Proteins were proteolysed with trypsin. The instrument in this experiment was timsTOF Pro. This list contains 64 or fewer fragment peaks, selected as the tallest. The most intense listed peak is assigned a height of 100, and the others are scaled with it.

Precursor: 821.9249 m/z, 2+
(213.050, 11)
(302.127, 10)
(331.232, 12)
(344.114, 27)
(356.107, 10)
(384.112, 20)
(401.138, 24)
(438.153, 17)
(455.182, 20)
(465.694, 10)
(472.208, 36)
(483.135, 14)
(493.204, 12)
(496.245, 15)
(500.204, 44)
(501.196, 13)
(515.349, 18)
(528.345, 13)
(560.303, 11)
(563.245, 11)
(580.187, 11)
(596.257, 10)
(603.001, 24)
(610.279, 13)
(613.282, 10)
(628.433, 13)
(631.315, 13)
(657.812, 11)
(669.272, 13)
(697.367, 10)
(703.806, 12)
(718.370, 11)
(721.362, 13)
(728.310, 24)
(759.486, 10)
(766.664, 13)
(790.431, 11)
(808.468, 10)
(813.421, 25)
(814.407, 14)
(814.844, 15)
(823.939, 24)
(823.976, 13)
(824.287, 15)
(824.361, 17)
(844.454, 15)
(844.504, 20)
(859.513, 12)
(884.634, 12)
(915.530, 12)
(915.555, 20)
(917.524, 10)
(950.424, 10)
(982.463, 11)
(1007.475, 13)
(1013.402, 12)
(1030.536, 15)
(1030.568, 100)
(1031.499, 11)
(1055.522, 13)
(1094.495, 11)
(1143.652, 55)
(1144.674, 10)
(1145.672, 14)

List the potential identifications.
{"NNDGVIDASEIIAALK": "confident, 98%"}

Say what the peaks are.
1030.568 (y10), 1143.652 (y11), 500.204 (b5), 472.208 (a5), 344.114 (b3), 813.421 (parent-NH3^2), 728.310 (b7), 401.138 (b4), 844.504 (y8), 384.112 (b4-NH3), 515.349 (y5), 628.433 (y6), 331.232 (y3), 915.530 (y9), 596.257 (b6-NH3), 613.282 (b6)

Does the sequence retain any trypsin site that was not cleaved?
Zero missed sites.

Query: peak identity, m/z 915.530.
The peak at m/z 915.530 is assigned to y9, which represents the last 9 residues (ASEIIAALK), charge 1+.